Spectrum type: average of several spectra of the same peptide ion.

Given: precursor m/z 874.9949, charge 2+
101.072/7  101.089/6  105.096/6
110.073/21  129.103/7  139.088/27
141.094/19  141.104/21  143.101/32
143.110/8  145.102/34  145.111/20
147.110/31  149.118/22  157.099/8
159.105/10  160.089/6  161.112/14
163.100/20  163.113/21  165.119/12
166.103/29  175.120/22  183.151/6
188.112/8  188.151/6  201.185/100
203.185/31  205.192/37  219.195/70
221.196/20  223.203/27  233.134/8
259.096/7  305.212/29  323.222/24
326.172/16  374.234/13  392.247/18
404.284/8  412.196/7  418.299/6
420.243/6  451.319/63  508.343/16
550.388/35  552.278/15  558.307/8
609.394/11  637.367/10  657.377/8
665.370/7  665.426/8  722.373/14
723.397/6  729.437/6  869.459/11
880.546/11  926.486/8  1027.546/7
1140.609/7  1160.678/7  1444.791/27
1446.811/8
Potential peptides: {"(+304.21)-SC(+57.02)LGFGTLTGK(+304.21)": "99%"}
Modifications: an iTRAQ 8-plex tag on the N-terminus, carbamidomethylation on C2 and an iTRAQ 8-plex tag on K11 | Theoretical neutral mass: 1747.9752 Da | Protein: Protein tas (tas, P0A9T4)
Labelled peaks: 451.319: y1, 508.343: y2, 609.394: y3, 880.546: y6, 392.247: b1, 552.278: b2, 665.370: b3, 722.373: b4, 869.459: b5, 926.486: b6, 1027.546: b7, 1140.609: b8, 637.367: a3, 305.212: intact tag

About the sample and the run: The sample was obtained from Escherichia coli. Fragment ions were generated by HCD.